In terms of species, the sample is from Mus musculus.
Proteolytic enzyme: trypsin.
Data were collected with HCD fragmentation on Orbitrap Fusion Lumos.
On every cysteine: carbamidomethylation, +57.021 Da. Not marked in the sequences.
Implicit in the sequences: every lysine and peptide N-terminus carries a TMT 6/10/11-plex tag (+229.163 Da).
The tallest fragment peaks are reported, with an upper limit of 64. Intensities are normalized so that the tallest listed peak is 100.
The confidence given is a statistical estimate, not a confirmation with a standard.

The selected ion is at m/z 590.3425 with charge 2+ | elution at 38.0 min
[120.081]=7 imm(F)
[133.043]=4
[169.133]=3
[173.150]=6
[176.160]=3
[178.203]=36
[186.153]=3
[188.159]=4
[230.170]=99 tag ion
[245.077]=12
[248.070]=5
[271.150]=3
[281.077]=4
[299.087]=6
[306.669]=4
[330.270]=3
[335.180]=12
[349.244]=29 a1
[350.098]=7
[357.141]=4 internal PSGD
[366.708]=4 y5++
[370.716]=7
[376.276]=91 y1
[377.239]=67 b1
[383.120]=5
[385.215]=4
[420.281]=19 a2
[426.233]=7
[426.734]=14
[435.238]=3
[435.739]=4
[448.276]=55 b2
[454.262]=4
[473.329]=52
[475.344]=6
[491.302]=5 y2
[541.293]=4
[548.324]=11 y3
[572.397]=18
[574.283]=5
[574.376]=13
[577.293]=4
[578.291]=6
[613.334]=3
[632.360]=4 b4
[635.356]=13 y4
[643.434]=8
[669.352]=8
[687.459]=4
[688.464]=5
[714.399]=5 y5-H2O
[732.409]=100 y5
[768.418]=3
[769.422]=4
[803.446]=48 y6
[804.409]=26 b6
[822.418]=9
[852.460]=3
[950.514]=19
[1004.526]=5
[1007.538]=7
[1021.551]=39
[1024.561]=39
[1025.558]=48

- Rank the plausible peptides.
  FAPSGDK
Posterior probability: 0.99

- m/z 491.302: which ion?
  It is y2 at m/z 491.302: the last 2 residues (DK), charge 1+.